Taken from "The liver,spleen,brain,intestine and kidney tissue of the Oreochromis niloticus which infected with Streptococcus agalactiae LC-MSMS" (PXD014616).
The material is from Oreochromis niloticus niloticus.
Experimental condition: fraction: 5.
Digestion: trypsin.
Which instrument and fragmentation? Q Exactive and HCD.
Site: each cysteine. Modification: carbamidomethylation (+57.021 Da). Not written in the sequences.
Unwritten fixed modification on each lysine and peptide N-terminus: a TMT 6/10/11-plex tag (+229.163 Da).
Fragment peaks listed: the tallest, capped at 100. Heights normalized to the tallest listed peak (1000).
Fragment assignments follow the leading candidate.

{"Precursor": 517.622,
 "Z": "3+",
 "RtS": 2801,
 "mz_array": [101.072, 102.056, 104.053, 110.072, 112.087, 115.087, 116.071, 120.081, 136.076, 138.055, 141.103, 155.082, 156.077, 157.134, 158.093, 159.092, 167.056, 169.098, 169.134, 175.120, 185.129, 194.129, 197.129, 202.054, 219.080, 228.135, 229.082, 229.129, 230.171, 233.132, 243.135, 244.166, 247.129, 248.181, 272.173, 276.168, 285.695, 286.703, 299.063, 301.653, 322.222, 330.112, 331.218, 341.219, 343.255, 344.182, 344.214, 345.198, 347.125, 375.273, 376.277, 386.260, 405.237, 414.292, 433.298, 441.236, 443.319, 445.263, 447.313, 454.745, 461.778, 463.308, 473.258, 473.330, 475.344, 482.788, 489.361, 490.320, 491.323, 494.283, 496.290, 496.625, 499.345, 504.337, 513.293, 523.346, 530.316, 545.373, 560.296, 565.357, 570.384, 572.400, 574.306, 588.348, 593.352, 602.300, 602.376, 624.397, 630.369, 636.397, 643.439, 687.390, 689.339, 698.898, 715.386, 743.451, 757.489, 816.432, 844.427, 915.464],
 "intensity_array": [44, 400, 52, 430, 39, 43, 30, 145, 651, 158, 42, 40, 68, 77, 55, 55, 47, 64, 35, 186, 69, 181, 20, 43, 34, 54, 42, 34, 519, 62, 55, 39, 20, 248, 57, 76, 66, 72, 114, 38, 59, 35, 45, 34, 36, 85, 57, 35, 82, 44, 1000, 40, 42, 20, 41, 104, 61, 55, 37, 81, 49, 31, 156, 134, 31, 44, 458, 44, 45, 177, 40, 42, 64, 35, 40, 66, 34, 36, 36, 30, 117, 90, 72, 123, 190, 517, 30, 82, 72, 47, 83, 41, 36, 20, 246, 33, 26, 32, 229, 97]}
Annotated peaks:
ion	m/z
y1 +K	376.28
y2 +I	489.36
y3 +M[Oxidation]	636.40
b1 +N	344.21
b2 +E	473.26
b3 +E	602.30
b4 +L	715.39
b5 +E	844.43
b6 +A	915.46
y3-CH4SO	572.40
y4-CH4SO	643.44
a2	445.26
a3	574.31
a4	687.39
a5	816.43
precursor-CH4SO 3+	496.29
Imm-E	102.06
Imm-M	104.05
tag ion	230.17
precursor-CH4SO 3+ 13C	496.63
Match: NEELEAM[Oxidation]IK
Posterior probability: 0.99
PTMs: oxidation on M7 | Molecular formula: C61[13C]8H117N13[15N]2O22S | Explained intensity: 41% | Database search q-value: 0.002 | From protein: Myosin light chain 11 (MYL11, A0A669BQ46) | Neutral mass: 1549.844 Da | Residues whose order the peaks leave open: none